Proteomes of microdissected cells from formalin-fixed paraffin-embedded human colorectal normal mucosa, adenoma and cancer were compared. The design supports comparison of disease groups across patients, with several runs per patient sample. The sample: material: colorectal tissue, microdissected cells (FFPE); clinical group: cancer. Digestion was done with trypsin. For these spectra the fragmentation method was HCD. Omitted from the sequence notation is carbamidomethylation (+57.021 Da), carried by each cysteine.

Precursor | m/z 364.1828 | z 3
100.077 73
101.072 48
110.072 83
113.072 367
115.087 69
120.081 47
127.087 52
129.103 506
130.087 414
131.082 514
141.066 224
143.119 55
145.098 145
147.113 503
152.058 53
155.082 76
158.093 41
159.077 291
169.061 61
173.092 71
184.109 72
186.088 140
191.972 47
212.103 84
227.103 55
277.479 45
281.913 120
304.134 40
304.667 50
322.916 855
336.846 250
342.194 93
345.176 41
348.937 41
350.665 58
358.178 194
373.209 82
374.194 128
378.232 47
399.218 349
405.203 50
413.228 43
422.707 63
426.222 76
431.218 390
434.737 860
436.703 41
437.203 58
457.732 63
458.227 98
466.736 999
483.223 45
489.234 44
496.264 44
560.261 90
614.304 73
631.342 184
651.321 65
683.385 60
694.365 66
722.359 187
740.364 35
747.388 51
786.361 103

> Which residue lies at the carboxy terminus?
That is lysine (K).

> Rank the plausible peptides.
GTANARM(+15.99)PEK
How sure: 99%

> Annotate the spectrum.
y8++ at 466.736; y8-CH4SO++ at 434.737; a2 at 131.082; y1-H2O at 129.103; y1 at 147.113; y1-NH3 at 130.087; y7++ at 431.218; y7-CH4SO++ at 399.218; b2 at 159.077; b2-H2O at 141.066; precursor-H2O+++ at 358.178; internal TA-CO at 145.098; internal AN at 186.088; y6++ at 374.194; y8-NH3++ at 458.227; y6-CH4SO++ at 342.194; b3-H2O at 212.103; y3 at 373.209; internal TA-H2O at 155.082; internal TA at 173.092; y7-NH3++ at 422.707; y8-H2O++ at 457.732; y6-CH4SO at 683.385; b7-H2O++ at 350.665; internal PE at 227.103; y6 at 747.388; internal ANAR at 413.228; y9+++ at 345.176; internal AN-CO at 158.093